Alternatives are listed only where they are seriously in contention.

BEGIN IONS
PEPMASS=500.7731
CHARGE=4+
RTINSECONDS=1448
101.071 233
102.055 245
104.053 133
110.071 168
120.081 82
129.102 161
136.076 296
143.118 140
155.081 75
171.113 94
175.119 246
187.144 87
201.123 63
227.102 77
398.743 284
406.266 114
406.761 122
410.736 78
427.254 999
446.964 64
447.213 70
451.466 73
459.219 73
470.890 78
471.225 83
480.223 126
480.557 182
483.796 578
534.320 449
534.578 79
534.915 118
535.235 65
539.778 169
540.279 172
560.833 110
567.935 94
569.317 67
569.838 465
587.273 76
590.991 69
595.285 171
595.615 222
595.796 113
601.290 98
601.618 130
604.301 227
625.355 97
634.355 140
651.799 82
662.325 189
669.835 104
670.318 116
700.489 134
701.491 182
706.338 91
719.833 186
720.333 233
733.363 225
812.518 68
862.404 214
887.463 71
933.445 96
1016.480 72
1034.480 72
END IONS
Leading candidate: TQRFEAEATLGPLASPRR
Match probability: 99%
Calculated mass: 1999.0599 Da | Share of listed intensity explained: 50% | Backbone bonds with an ion: 9 of 17 | Observed mass: 1999.063 Da | Residues whose order the peaks leave open: T1-Q2, R3-E5, P12-R17
Ions assigned:
101.071: immonium Q
102.055: immonium E
120.081: immonium F
143.118: internal LG-CO
155.081: internal GP
171.113: internal LG
175.119: y1
398.743: y7(2+)
427.254: y8(2+)
483.796: y9(2+)
534.320: y10(2+)
560.833: y11-H2O(2+)
569.317: y5-NH3
569.838: y11(2+)
590.991: y16(3+)
625.355: y12-H2O(2+)
634.355: y12(2+)
662.325: b5
733.363: b6
862.404: b7
933.445: b8
1016.480: b9-H2O

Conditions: organism=Akkermansia muciniphila ATCC BAA-835. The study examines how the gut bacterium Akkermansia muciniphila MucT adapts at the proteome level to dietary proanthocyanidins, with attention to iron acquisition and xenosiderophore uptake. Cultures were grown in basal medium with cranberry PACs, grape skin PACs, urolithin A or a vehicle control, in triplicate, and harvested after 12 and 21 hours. Recorded for this sample: strain: MucT (ATCC BAA-835); material: cells; medium: basal medium; treatment: vehicle control; time: 12 h. Digestion was done with trypsin. Measured on Orbitrap Exploris 480 (HCD).